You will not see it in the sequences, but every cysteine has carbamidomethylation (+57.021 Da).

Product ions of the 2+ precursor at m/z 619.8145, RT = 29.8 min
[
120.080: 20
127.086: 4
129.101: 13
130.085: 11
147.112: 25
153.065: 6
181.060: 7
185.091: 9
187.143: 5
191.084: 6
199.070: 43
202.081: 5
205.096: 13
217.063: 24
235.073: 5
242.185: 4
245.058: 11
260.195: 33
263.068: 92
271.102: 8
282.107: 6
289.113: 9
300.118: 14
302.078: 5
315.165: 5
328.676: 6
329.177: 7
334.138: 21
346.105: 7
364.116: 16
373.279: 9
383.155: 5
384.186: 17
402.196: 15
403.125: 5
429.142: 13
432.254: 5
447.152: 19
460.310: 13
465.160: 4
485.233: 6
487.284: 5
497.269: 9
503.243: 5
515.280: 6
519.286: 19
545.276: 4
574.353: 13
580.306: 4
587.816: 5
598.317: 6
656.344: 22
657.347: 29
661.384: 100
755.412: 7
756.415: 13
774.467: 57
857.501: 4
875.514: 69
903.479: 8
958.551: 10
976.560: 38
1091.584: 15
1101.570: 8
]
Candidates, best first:
#1 M[Oxidation]DTTISNSILK | 99%
Formula: C51H91N13O20S | Theoretical neutral mass: 1237.6224 Da | Precursor mass error: -6.4 ppm | Explained intensity: 67% | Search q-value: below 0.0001 | Protein's organism: Flavobacterium johnsoniae | Measured neutral mass: 1237.614 Da
Identified fragments: 129.101 = y1-H2O, 130.085 = y1-NH3, 147.112 = y1, 199.070 = b2-CH4SO, 202.081 = internal SN, 235.073 = a2, 242.185 = y2-H2O, 245.058 = b2-H2O, 260.195 = y2, 263.068 = b2, 271.102 = internal SNS-H2O, 289.113 = internal SNS, 300.118 = b3-CH4SO, 315.165 = internal ISN, 346.105 = b3-H2O, 364.116 = b3, 373.279 = y3, 402.196 = internal ISNS, 447.152 = b4-H2O, 460.310 = y4, 465.160 = b4, 574.353 = y5, 587.816 = parent-CH4SO(2+), 661.384 = y6, 774.467 = y7, 857.501 = y8-H2O, 875.514 = y8, 958.551 = y9-H2O, 976.560 = y9, 1091.584 = y10
Likely also present: FGEFVHSLSGR [z=2] - 205.096 = b2, 334.138 = b3, 432.254 = y4, 519.286 = y5, 656.344 = y6, 755.412 = y7

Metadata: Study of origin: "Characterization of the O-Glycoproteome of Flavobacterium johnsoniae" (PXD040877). Origin (species): Flavobacterium johnsoniae UW101. Conditions of this sample: strain: UW101; material: soluble fraction; extract: SDS-PAGE gel bands, trypsin digest. Cleavage enzyme: trypsin. The measurements were made on Orbitrap Fusion Lumos.